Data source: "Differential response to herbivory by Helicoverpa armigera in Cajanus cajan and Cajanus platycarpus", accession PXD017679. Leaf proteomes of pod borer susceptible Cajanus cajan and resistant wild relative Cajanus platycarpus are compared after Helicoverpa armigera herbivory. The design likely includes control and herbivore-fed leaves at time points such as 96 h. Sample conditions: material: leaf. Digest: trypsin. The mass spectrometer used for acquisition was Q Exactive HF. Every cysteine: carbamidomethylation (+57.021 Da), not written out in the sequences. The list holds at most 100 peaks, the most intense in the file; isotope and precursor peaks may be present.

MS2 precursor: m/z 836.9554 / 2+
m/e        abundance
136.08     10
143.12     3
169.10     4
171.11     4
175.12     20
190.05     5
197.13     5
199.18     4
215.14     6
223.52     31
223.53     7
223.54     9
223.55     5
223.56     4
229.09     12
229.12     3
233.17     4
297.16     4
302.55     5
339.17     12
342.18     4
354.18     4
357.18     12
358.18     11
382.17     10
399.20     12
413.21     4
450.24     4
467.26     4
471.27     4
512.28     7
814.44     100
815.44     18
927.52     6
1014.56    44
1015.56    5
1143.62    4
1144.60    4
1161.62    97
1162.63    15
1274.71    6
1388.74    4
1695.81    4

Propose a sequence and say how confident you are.
VANNIFSIPLSNVER - 0.99

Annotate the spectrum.
814.44: y7, 1161.62: y10, 1014.56: y9, 175.12: y1, 815.44: y7 iso1, 1162.63: y10 iso1, 229.09: internal NN, 399.20: b4, 382.17: b4-NH3, 512.28: b5, 1274.71: y11, 927.52: y8, 1015.56: y9 iso1, 413.21: internal ANNI, 1388.74: y12, 171.11: b2, 1143.62: y10-H2O, 1144.60: y10-NH3, 342.18: internal NNI, 229.12: internal VE, 143.12: a2